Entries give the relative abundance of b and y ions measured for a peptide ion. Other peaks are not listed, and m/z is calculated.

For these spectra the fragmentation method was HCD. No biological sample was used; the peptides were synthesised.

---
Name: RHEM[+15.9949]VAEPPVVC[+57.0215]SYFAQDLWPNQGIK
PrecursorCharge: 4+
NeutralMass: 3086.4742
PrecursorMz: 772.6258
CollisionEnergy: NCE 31
masses: [147.113, 260.197, 285.626, 317.218, 328.690, 335.160, 355.171, 370.679, 388.194, 421.217, 421.730, 423.210, 435.200, 445.277, 483.727, 532.253, 559.320, 570.245, 581.787, 631.322, 635.333, 656.373, 669.314, 711.337, 740.351, 754.853, 790.399, 836.385, 842.452, 869.393, 909.919, 945.437, 955.536, 966.446, 1066.980, 1070.563, 1110.051, 1123.522, 1162.567, 1198.621, 1261.636, 1269.659, 1416.727]
heights: [11, 2, 7, 6, 13, 16, 2, 13, 1, 2, 6, 2, 11, 4, 26, 8, 8, 5, 22, 14, 1, 100, 7, 5, 11, 6, 2, 6, 33, 54, 4, 5, 8, 2, 7, 11, 4, 3, 8, 5, 6, 4, 3]
assignment: ["y1", "y2", "b4^2", "y3", "y6^2", "b5^2", "b9^3", "b6^2", "b10^3", "b11^3", "y7^2", "b3", "b7^2", "y4", "b8^2", "b9^2", "y5", "b4", "b10^2", "b11^2", "y11^2", "y6", "b5", "b12^2", "b6", "b13^2", "y13^2", "b14^2", "y7", "b7", "b15^2", "b16^2", "y8", "b8", "b18^2", "y9", "y19^2", "b19^2", "b10", "y10", "b11", "y11", "y12"]

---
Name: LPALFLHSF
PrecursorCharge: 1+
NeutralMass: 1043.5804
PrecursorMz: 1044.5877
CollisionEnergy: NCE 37
masses: [211.144, 282.181, 390.177, 395.265, 542.334]
heights: [21, 100, 34, 15, 23]
assignment: ["b2", "b3", "y3", "b4", "b5"]

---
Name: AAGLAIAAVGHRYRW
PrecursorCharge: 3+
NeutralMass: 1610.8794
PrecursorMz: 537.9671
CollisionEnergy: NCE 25
masses: [143.081, 200.103, 205.097, 313.187, 384.224, 437.725, 487.259, 497.308, 522.778, 524.262, 558.297, 568.345, 614.839, 650.357, 706.899, 735.410, 770.928]
heights: [15, 15, 8, 11, 7, 1, 1, 2, 7, 1, 29, 1, 47, 100, 8, 71, 7]
assignment: ["b2", "b3", "y1", "b4", "b5", "y6^2", "y7^2", "b6", "y8^2", "y3", "y9^2", "b7", "y10^2", "y11^2", "y12^2", "y13^2", "y14^2"]

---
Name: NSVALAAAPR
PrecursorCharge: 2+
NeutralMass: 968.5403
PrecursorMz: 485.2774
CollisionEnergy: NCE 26
masses: [175.119, 202.082, 272.172, 299.687, 301.151, 343.209, 372.188, 414.246, 485.272, 485.283, 556.309, 598.367, 669.404, 768.473, 855.505]
heights: [2, 25, 7, 2, 34, 12, 18, 26, 87, 87, 2, 43, 100, 30, 2]
assignment: ["y1", "b2", "y2", "y6^2", "b3", "y3", "b4", "y4", "b5", "y5", "b6", "y6", "y7", "y8", "y9"]

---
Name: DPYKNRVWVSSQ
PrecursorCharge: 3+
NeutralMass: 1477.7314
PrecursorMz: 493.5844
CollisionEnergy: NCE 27
masses: [147.076, 213.087, 234.108, 321.140, 376.150, 420.209, 437.233, 530.272, 579.806, 623.322, 666.838, 873.458]
heights: [100, 9, 30, 6, 9, 3, 7, 28, 59, 74, 77, 4]
assignment: ["y1", "b2", "y2", "y3", "b3", "y4", "b7^2", "b8^2", "b9^2", "b10^2", "b11^2", "b7"]

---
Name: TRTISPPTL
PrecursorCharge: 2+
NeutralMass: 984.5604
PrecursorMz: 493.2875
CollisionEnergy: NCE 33
masses: [132.102, 233.150, 258.156, 280.164, 328.690, 330.202, 359.204, 377.216, 427.255, 427.740, 472.288, 514.287, 559.320, 627.371, 656.373, 854.473]
heights: [10, 2, 3, 4, 20, 10, 3, 3, 27, 5, 8, 1, 100, 1, 3, 12]
assignment: ["y1", "y2", "b2", "b5^2", "b6^2", "y3", "b3", "b7^2", "y4", "b8^2", "b4", "y5", "b5", "y6", "b6", "b8"]